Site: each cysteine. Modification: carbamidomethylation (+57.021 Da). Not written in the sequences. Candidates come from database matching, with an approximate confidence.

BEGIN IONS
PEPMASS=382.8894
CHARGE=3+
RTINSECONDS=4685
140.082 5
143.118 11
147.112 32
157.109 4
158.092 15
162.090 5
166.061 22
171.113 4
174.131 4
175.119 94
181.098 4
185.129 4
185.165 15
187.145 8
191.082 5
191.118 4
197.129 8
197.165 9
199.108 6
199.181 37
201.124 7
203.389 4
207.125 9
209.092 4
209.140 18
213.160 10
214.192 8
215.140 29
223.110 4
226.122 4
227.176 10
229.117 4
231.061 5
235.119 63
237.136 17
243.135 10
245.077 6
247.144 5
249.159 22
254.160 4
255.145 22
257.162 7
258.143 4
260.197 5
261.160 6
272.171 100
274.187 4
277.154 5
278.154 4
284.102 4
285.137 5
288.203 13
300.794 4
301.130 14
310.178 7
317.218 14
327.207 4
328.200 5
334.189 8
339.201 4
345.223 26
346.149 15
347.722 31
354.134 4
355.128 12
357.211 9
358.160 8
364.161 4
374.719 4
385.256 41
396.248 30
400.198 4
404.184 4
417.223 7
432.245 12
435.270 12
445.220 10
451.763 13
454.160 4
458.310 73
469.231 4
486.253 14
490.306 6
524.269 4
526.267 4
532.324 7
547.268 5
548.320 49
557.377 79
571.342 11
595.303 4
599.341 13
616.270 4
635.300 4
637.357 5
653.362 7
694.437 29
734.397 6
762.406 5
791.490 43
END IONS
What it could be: {"KIDELYLPR": "99%"}
Molecular formula: C53H87N13O15
Monoisotopic mass: 1145.6445 Da
Matched intensity: 33%
Protein match: Serine protease inhibitor A3M (Serpina3m, Q63556)
Taxon: Rattus norvegicus
Precursor neutral mass: 1145.646 Da
Ion assignments: 157.109 y1-H2O, 158.092 y1-NH3, 175.119 y1, 214.192 a2, 235.119 b4-NH3(2+), 254.160 y2-H2O, 255.145 y2-NH3, 272.171 y2, 339.201 b3-H2O, 357.211 b3, 358.160 internal IDE, 385.256 y3, 469.231 b4-NH3, 486.253 b4, 548.320 y4, 571.342 a5, 599.341 b5, 762.406 b6
Likely co-fragmented peptide: ILEPHVIAVR (3+, m/z 382.91): 227.176 b2, 274.187 y2, 345.223 y3, 458.310 y4, 557.377 y5, 694.437 y6, 791.490 y7

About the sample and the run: Source species: Rattus norvegicus. The proteins underwent trypsin digestion. Peptides were fragmented with HCD and the spectra were recorded on Q Exactive.